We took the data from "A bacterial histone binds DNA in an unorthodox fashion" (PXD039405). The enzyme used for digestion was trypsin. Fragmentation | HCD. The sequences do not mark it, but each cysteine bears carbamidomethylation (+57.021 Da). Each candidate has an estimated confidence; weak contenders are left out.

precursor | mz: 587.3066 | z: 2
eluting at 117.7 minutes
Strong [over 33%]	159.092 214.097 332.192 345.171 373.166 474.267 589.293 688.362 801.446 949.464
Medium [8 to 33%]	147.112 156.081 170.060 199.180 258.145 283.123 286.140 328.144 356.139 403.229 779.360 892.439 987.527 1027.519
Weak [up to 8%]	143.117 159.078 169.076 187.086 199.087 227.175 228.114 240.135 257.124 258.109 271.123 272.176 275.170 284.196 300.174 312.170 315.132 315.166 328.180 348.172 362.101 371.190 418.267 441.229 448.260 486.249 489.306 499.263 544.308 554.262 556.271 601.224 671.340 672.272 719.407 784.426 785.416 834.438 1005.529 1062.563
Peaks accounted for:
y1	147.11
y2	275.17
y3	332.19
y4	403.23
y5	474.27
y6	589.29
y7	688.36
y8	801.45
y9	987.53
b2	373.17
b3	486.25
y2-NH3	258.15
y3-NH3	315.17
y7-NH3	671.34
y8-NH3	784.43
a2	345.17
internal-AGQ	257.12
internal-DAA	258.11
internal-VDA	286.14
internal-DAAG	315.13
W immonium	159.09
Proposed peptide: WWIVDAAGQK
How sure: near certain
PTMs: none; Precursor error: +0.7 ppm; Intensity explained: 58%; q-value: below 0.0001; Protein: Large ribosomal subunit protein uL13 (rplM, Q6MQH5); Order taken from the database: none